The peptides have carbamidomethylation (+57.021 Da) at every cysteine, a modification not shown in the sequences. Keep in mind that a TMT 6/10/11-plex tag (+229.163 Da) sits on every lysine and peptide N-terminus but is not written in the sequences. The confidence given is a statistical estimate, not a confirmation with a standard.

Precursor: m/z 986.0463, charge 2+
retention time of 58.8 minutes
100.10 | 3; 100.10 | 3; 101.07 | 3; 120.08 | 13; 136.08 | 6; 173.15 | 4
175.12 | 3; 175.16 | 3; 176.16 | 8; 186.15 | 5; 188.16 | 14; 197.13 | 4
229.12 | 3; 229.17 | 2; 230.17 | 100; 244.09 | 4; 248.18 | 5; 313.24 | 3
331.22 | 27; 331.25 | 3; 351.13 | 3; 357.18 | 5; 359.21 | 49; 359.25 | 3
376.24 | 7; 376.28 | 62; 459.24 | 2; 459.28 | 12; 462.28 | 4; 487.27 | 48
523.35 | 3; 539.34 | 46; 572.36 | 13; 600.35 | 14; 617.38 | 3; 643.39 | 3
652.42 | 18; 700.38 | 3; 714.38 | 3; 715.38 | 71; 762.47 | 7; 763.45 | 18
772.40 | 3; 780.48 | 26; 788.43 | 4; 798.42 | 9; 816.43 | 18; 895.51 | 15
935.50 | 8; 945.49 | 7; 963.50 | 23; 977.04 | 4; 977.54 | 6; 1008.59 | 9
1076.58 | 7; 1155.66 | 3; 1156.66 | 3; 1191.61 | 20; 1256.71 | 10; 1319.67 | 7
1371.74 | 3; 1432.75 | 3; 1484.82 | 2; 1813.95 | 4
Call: EQLDTFIDQLYK
Estimated confidence: 0.99
Modifications: only the fixed ones
Molecular formula: C85[13C]8H145N17[15N]2O27
Monoisotopic mass: 1970.0766 Da
Error: +0.7 ppm
Explained intensity: 88%
Bond coverage: 11 of 11
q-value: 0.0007
Species: Mus musculus
Residues whose order the peaks leave open: none
Fragment ions:
imm. Q	101.07
imm. F	120.08
imm. Y	136.08
LD internal	229.12
whole tag	230.17
DQ internal	244.09
a1	331.22
QLD internal	357.18
b1	359.21
y1-NH3	359.25
y1	376.28
a2	459.28
b2	487.27
y2	539.34
a3	572.36
b3	600.35
y3	652.42
b4	715.38
y4-H2O	762.47
y4-NH3	763.45
y4	780.48
a5	788.43
b5-H2O	798.42
b5	816.43
y5	895.51
a6	935.50
b6-H2O	945.49
b6	963.50
precursor-H2O²⁺	977.04
precursor-NH3²⁺	977.54
y6	1008.59
b7	1076.58
y7	1155.66
y7 iso1	1156.66
b8	1191.61
y8	1256.71
b9	1319.67
y9	1371.74
b10	1432.75
y10	1484.82

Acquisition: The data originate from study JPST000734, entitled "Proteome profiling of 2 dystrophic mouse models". Organism of origin: Mus musculus. Experimental condition: strain: C57BL/6 background; material: tibialis anterior muscle; health: mixed: healthy and Duchenne muscular dystrophy models; time: 16 weeks of age; multiplexed genotypes: wild type, mdx, mdx52 (3 mice each); fraction: IEF fraction 17. Enzyme: trypsin. Tandem mass spectra were obtained on Q Exactive by means of HCD fragmentation.